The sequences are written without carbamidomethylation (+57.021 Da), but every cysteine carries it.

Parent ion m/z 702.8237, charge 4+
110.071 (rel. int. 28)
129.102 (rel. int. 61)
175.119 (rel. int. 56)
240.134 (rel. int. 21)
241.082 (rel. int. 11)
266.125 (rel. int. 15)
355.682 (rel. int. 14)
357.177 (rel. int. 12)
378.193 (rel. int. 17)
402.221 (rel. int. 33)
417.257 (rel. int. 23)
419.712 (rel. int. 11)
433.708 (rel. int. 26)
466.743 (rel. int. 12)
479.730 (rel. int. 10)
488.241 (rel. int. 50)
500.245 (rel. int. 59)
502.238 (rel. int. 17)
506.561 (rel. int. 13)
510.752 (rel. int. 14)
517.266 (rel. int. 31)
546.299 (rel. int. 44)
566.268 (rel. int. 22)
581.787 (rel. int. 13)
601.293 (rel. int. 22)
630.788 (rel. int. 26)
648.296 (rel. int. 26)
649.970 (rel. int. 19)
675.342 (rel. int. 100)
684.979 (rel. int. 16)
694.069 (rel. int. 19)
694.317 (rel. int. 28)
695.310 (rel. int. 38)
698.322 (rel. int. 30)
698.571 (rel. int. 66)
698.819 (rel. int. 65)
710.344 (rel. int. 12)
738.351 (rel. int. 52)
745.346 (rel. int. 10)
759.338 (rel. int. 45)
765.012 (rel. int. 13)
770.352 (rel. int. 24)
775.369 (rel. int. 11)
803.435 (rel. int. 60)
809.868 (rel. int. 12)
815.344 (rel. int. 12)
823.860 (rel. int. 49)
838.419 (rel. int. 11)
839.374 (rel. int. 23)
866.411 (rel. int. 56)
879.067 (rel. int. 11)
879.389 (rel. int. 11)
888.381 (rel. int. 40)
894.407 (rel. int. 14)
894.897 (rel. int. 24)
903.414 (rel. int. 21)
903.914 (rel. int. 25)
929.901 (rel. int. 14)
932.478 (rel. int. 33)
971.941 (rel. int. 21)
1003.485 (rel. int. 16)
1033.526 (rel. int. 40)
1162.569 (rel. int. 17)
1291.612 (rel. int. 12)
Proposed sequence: LRDDTHQHQEEQEETEKEENKR
Confidence in the match: 0.98
PTMs: none | Theoretical neutral mass: 2807.2707 Da | Precursor error: -1.8 ppm | Matched intensity: 78% | Protein match: Hornerin (HRNR, Q86YZ3) | Protein positions: 101-122 | Order not shown by the fragments: L1-D4, N20-K21
Peak labels: imm. H (110.071); y1 (175.119); internal HQ (266.125); y6^2+ (402.221); y3 (417.257); b7^2+ (433.708); y7^2+ (466.743); b4 (500.245); b8^2+ (502.238); b12^3+ (506.561); y8^2+ (517.266); y4 (546.299); b9^2+ (566.268); y9^2+ (581.787); b5 (601.293); b10^2+ (630.788); y15^3+ (648.296); y5 (675.342); b11^2+ (695.310); parent-18^4+ (698.322); parent-17^4+ (698.571); parent-17^4+ 13C (698.819); y11^2+ (710.344); b6 (738.351); b12^2+ (759.338); y18^3+ (770.352); y6 (803.435); b13-17^2+ (815.344); b13^2+ (823.860); a7 (838.419); y13^2+ (839.374); b7 (866.411); b14^2+ (888.381); y14-18^2+ (894.407); y14-17^2+ (894.897); y14^2+ (903.414); y14^2+ 13C (903.914); b15-18^2+ (929.901); y7 (932.478); y15^2+ (971.941); y8 (1033.526); y9 (1162.569); y10 (1291.612)

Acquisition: The sample analysed here came from Homo sapiens. Experimental condition: clinical group: histologically normal; time: adult; material: urinary bladder; extract: SDS-PAGE gel protein fractionation; method: gel fractionation, LTQ Orbitrap Elite; fraction: 01. Proteins were cut into peptides with trypsin. Fragmentation by HCD.